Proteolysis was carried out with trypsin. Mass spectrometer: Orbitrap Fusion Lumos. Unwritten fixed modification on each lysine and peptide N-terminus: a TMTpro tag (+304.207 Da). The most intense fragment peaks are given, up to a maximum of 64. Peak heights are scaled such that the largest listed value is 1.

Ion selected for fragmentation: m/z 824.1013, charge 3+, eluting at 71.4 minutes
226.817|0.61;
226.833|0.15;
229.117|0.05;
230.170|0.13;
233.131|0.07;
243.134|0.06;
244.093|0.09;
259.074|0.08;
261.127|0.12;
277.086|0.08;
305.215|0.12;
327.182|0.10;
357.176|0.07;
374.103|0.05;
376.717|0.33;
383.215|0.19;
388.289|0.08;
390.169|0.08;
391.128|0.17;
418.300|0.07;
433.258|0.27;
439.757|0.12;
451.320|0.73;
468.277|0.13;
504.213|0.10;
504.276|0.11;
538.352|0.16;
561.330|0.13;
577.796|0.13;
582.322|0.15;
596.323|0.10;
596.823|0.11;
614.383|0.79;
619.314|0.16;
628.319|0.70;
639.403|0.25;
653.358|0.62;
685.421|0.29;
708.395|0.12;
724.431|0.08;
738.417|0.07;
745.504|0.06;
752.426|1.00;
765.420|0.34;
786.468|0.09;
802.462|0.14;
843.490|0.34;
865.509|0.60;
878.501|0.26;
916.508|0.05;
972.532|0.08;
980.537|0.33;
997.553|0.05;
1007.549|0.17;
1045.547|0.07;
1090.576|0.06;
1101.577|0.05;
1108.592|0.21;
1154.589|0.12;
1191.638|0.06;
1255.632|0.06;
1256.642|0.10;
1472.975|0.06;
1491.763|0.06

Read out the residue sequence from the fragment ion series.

Neutral precursor mass: 2469.282 Da, from m/z 824.1013 at charge 3+.

y-ion ladder, read starting at the C-terminus, from H2O plus a proton (19.018):
y1 451.320: +432.302 = K(+304.21)
y2 538.352: +87.032 = S
y3 639.403: +101.051 = T
y4 802.462: +163.059 = Y
y5 916.508: +114.046 = N
y6 1045.547: +129.039 = E
What remains between the final y ion and the whole peptide (MH+)? 1424.74 = a gap of unknown composition

Beginning at a proton (1.007), read the b ions from the N-terminus:
b2 561.330: +560.323 = perhaps Q + Q, after taking off the terminal +304.21
b3 708.395: +147.065 = F
b4 765.420: +57.025 = G
b5 878.501: +113.081 = L/I
b6 1007.549: +129.048 = E
b7 1154.589: +147.040 = M(+15.99)

The complement of y 1045.547 lies 271.16 from b 1154.589: a gap of unknown composition

Reading, N- to C-terminus: [gap 560.323]FGLEM(ox)[gap 271.16]ENYTSK (unresolved stretches are given as masses). Leu and Ile weigh the same, so both are written L.

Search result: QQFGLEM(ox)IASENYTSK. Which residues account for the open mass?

560.323 Da is (tmtpro)-QQ, whose residues add up to 560.324.
271.16 Da is IAS, whose residues add up to 271.153.
The peptide's calculated mass is 2469.271 Da.

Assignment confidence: 99%
Ions assigned: 305.22: intact tag; 390.17: internal LEM(ox); 451.32: y1; 538.35: y2; 561.33: b2; 639.40: y3; 708.40: b3; 765.42: b4; 802.46: y4; 878.50: b5; 916.51: y5; 1007.55: b6; 1045.55: y6; 1154.59: b7
Another precursor seems to contribute: YNAVIDQM(ox)LEEGTAYK/3 at m/z 823.77, with 582.32: b2; 614.38: y2; 653.36: b3; 685.42: y3; 752.43: b4; 786.47: y4; 843.49: y5; 865.51: b5; 972.53: y6; 980.54: b6; 1101.58: y7; 1108.59: b7; 1255.63: b8